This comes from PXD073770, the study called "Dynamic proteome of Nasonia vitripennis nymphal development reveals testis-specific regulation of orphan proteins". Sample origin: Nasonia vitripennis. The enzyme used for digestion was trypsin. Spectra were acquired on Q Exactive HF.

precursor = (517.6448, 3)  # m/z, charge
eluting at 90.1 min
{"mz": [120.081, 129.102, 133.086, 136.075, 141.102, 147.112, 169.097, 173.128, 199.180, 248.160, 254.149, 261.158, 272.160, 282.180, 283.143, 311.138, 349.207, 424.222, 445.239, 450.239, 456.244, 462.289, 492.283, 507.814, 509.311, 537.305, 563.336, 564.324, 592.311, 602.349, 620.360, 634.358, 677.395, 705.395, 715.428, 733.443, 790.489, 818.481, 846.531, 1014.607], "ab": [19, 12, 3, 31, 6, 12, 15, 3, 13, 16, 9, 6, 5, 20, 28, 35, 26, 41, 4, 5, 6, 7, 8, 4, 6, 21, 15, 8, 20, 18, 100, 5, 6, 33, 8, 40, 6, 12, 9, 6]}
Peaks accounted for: imm. F 120.081; y1-H2O 129.102; imm. Y 136.075; int(PA-CO) 141.102; y1 147.112; int(PA) 169.097; y2 248.160; int(LGT-H2O) 254.149; int(FL) 261.158; int(LGT) 272.160; int(LPA) 282.180; a2 283.143; b2 311.138; y3 349.207; b3 424.222; y4 462.289; y10^2 507.814; a4 509.311; b4 537.305; y5 563.336; y6-H2O 602.349; y6 620.360; b5 634.358; b6 705.395; y7-H2O 715.428; y7 733.443; a7 790.489; b7 818.481; y8 846.531; y10 1014.607
First choice: YFLLPALLGTLTTK
Match confidence: near certain, 99%
Mods: none
Theoretical neutral mass: 1549.9120 Da
Explained intensity: 88%
Backbone bonds with an ion: 12 of 13
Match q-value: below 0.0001
Taxon: Nasonia vitripennis
Neutral mass: 1549.913 Da
Order not fixed by the main ion series: Y1-F2